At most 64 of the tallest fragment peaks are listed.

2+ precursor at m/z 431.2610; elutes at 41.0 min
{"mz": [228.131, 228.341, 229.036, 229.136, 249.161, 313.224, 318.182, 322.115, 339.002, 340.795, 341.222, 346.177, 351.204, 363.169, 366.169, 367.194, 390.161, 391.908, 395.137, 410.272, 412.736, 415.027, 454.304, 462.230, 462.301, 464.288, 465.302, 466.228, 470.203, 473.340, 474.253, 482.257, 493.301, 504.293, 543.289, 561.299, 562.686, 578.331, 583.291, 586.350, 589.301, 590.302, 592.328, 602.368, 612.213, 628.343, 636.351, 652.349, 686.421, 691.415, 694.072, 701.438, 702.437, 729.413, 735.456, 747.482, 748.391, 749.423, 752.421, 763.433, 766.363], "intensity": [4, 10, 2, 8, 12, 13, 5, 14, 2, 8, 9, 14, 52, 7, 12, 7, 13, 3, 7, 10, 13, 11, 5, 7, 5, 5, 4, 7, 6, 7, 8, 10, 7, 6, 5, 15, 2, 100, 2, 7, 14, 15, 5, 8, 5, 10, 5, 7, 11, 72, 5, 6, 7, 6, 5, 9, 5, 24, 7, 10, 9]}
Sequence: GLINIFGK
Reliability: 0.90
Share of listed intensity explained: 37%
Cleavages seen: 4 of 7
Protein's organism: Brucella abortus
Residues whose order the peaks leave open: G1-L2, F6-K8
Fragment assignments: 318.182 internal IFG, 351.204 y3, 454.304 internal LINI, 464.288 y4, 561.299 y5-NH3, 578.331 y5, 691.415 y6

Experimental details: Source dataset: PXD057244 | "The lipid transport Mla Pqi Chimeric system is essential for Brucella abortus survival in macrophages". Species: Brucella abortus. Cells lysed with DDM buffer and sonicated; avidin blocking; MpcA-StrepTag affinity purification on MagStrep XT beads; FASP tryptic digestion; LC-MS/MS on a timsTOF Pro. Sample conditions: material: cell lysate; extract: Strep-tag affinity pull-down of MpcA (MagStrep XT beads). The protein sample was treated with trypsin for digestion. Instrument | timsTOF Pro.